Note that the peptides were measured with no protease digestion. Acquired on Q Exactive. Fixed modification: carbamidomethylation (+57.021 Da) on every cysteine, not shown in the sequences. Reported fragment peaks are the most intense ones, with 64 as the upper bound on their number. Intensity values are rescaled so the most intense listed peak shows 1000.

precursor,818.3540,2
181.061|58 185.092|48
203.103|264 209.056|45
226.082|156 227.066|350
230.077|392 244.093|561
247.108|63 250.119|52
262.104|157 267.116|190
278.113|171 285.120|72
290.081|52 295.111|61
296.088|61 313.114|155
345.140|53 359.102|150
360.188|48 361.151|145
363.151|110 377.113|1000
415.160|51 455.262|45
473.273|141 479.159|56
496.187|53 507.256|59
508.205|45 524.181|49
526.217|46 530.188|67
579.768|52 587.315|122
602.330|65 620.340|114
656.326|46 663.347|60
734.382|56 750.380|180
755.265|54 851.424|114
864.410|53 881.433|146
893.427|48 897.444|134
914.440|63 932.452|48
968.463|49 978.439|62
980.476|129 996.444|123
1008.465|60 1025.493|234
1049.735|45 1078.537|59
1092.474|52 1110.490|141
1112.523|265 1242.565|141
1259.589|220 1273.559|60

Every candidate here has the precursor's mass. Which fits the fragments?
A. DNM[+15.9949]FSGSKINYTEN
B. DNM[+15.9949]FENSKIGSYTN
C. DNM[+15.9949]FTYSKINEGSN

Selected: A, DNM[+15.9949]FSGSKINYTEN.

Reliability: very high, 99%
Matched peaks: 262.104 [y2], 363.151 [y3], 526.217 [y4], 881.433 [y7], 968.463 [y8], 1025.493 [y9], 1112.523 [y10], 1259.589 [y11], 230.077 [b2], 377.113 [b3], 524.181 [b4], 755.265 [b7], 996.444 [b9], 1110.490 [b10], 1273.559 [b11], 244.093 [y2-H2O], 345.140 [y3-H2O], 508.205 [y4-H2O], 864.410 [y7-NH3], 1008.465 [y9-NH3], 1242.565 [y11-NH3], 313.114 [b3-CH4SO], 359.102 [b3-H2O], 932.452 [b9-CH4SO], 978.439 [b9-H2O], 1092.474 [b10-H2O], 496.187 [a4], 250.119 [internal NY-CO], 267.116 [internal M[+15.9949]F-CO], 278.113 [internal NY], 295.111 [internal M[+15.9949]F], 360.188 [internal SGSK]